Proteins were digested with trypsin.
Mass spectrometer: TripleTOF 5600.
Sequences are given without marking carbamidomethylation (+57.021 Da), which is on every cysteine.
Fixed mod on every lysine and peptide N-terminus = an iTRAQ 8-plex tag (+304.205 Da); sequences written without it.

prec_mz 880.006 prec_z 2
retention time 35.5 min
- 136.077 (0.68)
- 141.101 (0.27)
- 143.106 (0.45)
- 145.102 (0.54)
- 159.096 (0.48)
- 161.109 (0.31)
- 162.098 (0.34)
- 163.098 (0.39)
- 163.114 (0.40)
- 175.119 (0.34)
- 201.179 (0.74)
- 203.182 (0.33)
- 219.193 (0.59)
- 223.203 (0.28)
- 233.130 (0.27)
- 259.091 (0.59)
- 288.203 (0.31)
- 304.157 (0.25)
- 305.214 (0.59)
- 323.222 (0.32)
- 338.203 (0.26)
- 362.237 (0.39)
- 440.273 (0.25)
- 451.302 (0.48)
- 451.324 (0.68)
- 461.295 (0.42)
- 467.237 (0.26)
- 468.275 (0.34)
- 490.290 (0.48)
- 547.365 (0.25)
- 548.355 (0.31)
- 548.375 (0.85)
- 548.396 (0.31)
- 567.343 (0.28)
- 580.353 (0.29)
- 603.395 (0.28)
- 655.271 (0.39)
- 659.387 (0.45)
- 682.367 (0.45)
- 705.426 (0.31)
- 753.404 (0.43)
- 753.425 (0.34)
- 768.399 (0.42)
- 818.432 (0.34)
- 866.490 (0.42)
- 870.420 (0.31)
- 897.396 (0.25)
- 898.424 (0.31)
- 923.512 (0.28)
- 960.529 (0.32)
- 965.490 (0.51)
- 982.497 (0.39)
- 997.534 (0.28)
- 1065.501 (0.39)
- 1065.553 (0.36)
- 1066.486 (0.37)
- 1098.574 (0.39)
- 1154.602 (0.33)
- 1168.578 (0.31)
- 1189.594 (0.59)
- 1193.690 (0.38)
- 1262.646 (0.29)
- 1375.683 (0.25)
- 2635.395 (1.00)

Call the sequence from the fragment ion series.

From precursor m/z 880.006 and charge 2+, the neutral mass comes to 1757.997 Da.

Take a proton (1.007) as the start and read the b series from the N-terminus:
b1 468.275: +467.268 = Y with the terminal +304.21
b2 567.343: +99.068 = V
b3 682.367: +115.024 = D
b4 753.404: +71.037 = A
b5 866.490: +113.086 = L/I
b6 997.534: +131.044 = M
b7 1098.574: +101.040 = T
MH+ - H2O - last b ion: 642.42 = an unassigned stretch

Combined: YVDALMT(642.42 Da). These steps give only the mass of each gap. L stands for leucine or isoleucine, which have the same mass.

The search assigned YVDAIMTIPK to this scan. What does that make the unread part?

Gap 642.42 -> IPK(itraq8) (642.437)
The peptide's calculated mass is 1758.021 Da.

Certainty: near certain
Labelled peaks: 451.324 y1 +K; 548.375 y2 +P; 468.275 b1 +Y; 567.343 b2 +V; 682.367 b3 +D; 753.404 b4 +A; 866.490 b5 +I; 997.534 b6 +M; 1098.574 b7 +T; 440.273 a1; 136.077 imm Y; 305.214 whole tag